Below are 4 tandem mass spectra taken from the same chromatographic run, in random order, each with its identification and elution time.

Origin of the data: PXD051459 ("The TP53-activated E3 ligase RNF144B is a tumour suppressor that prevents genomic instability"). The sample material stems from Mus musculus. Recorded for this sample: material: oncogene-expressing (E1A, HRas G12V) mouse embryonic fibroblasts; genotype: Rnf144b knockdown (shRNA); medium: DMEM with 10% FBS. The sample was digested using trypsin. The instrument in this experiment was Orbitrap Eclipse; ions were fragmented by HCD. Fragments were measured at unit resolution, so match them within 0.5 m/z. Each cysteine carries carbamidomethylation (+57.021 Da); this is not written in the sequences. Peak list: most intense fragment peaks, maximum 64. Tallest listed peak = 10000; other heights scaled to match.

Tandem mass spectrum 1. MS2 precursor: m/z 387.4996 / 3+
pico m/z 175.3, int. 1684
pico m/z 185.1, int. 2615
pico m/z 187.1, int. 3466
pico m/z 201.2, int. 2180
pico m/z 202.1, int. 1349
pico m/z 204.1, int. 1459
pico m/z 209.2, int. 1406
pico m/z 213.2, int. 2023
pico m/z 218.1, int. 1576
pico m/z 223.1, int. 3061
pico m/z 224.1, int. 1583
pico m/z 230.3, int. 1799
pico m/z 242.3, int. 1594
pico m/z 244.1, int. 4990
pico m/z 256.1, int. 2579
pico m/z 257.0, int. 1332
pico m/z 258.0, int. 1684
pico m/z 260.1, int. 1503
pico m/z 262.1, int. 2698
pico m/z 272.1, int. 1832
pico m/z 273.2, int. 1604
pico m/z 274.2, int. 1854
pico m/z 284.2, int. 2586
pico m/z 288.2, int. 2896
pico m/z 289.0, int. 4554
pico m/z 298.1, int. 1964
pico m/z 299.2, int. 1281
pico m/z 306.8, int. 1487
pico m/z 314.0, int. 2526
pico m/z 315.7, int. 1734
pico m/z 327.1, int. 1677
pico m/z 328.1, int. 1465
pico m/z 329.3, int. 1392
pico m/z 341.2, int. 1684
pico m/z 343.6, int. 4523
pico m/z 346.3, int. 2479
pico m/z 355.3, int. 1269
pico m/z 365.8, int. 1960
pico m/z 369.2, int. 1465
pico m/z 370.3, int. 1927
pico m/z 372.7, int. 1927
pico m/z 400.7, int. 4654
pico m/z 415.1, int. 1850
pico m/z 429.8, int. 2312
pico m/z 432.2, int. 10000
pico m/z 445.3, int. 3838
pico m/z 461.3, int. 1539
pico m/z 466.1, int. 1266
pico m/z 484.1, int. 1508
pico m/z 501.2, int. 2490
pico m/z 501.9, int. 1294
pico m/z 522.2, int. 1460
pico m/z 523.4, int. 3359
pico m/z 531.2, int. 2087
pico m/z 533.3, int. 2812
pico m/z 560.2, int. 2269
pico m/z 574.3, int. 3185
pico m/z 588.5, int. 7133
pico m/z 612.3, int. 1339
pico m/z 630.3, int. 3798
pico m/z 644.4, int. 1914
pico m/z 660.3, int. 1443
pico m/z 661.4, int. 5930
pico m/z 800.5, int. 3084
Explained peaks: 284.2 y2+, 341.2 y3+, 501.2 y4+, 630.3 y5+, 315.7 y5++, 800.5 y7+, 400.7 y7++, 531.2 b5+, 660.3 b6+
Interpretation: NDMGLECGHK - 99%
Recorded at 14.3 min

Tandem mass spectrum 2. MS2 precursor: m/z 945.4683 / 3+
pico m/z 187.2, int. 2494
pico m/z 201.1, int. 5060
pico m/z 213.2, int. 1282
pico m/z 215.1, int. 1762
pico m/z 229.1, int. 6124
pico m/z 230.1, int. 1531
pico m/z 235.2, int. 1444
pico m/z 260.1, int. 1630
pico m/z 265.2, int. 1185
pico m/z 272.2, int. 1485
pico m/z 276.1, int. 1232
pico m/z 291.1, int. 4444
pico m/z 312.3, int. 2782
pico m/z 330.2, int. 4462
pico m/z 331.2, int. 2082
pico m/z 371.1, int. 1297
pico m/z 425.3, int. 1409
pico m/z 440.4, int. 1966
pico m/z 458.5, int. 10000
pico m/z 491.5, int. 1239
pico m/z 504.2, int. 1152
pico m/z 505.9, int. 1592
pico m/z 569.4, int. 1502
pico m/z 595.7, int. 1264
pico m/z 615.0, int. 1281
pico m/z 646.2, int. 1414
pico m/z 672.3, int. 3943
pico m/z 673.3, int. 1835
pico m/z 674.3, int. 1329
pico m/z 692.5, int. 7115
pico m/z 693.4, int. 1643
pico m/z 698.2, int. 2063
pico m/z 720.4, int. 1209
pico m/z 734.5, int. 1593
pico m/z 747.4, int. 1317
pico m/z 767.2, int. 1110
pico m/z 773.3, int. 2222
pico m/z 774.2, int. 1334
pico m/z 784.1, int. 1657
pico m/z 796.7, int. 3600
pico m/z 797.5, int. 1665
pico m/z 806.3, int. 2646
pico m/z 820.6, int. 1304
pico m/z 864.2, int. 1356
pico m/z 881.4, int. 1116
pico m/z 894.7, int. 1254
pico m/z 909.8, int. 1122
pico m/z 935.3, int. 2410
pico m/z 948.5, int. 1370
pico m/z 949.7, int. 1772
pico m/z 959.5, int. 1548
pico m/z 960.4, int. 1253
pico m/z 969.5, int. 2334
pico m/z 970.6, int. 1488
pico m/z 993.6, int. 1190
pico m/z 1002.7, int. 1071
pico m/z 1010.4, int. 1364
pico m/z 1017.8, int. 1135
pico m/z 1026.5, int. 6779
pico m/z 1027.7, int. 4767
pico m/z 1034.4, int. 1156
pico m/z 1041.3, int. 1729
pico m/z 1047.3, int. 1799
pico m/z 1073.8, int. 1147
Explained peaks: 260.1 y2+, 458.5 y4+, 692.5 y6+, 806.3 y7+, 969.5 y8+, 1026.5 y9+, 894.7 y15++, 229.1 b2+, 330.2 b3+, 820.6 b7+, 948.5 b8+, 784.1 b13++, 425.3 b4-H2O+, 201.1 a2+, 693.4 y6+ isotope, 970.6 y8+ isotope, 1027.7 y9+ isotope
Interpretation: VETIDDFKVEDFQIEGYNPHPTIK - 99%
Recorded at 78.0 min

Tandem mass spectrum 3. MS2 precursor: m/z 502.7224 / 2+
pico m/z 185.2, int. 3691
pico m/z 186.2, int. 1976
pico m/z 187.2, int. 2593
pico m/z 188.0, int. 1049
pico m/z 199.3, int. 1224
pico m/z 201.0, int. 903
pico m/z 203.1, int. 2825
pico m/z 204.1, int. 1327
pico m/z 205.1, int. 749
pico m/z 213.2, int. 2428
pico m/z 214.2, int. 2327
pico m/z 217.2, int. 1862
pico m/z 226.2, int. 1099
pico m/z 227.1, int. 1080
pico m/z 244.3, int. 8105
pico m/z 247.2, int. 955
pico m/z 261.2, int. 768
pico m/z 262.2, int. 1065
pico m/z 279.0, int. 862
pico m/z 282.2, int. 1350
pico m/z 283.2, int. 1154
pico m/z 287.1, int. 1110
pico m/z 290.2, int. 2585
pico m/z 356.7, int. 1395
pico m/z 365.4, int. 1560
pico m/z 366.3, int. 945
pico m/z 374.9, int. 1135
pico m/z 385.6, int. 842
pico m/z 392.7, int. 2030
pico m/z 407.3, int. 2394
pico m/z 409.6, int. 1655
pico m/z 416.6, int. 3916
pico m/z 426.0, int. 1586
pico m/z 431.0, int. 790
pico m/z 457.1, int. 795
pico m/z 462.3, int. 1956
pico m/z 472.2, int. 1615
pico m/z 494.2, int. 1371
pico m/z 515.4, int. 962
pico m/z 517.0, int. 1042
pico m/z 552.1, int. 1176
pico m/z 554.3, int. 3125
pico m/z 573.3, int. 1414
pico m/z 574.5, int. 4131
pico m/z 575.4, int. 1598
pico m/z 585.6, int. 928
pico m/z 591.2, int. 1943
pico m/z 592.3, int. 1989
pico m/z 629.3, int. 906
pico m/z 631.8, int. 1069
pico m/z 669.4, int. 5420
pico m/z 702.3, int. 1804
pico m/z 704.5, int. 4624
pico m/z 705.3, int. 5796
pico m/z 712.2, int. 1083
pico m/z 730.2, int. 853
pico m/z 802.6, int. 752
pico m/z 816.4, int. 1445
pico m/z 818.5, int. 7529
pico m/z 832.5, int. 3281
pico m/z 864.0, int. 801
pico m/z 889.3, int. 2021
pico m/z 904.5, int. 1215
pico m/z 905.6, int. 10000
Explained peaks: 187.2 y2+, 574.5 y5+, 802.6 y7+, 203.1 b2+, 431.0 b4+, 591.2 b5+, 704.5 b6+, 818.5 b7+, 185.2 b2-H2O+, 573.3 b5-H2O+, 290.2 a3+, 889.3 b8+ or y8+, 575.4 y5+ isotope
Interpretation: DSDICLNAP - 98%
Recorded at 61.3 min

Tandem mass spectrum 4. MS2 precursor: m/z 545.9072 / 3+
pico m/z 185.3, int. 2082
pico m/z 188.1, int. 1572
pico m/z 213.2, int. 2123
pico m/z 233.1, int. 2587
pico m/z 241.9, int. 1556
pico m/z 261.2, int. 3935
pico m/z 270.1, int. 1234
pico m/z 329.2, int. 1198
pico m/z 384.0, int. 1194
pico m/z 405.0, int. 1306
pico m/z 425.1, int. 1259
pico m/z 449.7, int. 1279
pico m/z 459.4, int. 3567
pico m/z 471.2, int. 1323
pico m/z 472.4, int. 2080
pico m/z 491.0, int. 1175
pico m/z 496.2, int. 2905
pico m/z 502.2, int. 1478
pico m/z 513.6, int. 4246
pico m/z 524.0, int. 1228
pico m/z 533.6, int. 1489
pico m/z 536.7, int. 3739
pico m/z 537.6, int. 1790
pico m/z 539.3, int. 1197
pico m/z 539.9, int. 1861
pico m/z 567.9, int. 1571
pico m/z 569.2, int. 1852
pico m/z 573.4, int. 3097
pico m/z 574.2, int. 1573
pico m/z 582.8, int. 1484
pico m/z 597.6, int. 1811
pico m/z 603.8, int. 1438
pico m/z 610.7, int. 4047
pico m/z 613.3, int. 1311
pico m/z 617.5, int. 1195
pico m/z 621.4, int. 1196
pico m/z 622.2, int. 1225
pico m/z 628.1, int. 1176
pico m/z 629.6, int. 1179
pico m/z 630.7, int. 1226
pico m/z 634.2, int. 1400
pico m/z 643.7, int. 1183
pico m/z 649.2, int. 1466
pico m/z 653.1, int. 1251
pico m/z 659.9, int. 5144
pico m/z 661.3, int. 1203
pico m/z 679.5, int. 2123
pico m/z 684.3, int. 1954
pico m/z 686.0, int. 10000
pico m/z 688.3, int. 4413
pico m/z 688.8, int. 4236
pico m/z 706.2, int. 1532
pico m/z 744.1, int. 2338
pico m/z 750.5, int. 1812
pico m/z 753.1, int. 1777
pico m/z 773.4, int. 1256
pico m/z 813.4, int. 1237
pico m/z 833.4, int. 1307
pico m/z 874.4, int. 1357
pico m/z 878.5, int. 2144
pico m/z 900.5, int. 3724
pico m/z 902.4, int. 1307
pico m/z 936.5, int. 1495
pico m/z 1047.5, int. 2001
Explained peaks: 213.2 y3++, 569.2 y5+, 684.3 y6+, 813.4 y7+, 900.5 y8+, 1047.5 y9+, 567.9 y10++, 659.9 y12++, 688.3 y13++, 459.4 y13+++, 753.1 y14++, 261.2 b2+, 502.2 b5+, 233.1 a2+
Interpretation: MEGPSSFSEDGSHIR - 99%
Recorded at 35.6 min